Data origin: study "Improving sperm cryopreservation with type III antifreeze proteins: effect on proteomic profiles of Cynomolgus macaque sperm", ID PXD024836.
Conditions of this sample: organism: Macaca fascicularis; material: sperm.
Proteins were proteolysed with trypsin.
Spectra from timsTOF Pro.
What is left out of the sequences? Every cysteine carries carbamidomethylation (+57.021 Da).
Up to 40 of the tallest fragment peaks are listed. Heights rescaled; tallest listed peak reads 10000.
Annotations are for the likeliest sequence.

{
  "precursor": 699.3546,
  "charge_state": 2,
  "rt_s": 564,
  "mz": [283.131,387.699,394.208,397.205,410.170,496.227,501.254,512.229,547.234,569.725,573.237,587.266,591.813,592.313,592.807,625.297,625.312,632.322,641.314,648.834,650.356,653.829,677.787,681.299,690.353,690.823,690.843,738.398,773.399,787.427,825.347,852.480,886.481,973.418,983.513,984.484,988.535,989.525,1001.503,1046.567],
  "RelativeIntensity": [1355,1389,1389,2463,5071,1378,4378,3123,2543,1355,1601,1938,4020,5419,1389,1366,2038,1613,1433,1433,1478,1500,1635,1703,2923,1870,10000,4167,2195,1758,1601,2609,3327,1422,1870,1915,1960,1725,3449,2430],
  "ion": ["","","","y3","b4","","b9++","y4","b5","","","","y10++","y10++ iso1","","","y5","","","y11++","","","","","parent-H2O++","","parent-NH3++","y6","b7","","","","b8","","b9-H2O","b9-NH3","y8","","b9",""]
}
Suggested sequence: TNHGHILLDYSK - 0.98
Formula: C62H96N18O19 | Precursor error: -10.9 ppm | Intensity explained: 63% | Backbone bonds with an ion: 8 of 11 | Measured neutral mass: 1396.695 Da | Specificity: one end was not made by the enzyme | Residues whose order the peaks leave open: H3-G4, Y10-K12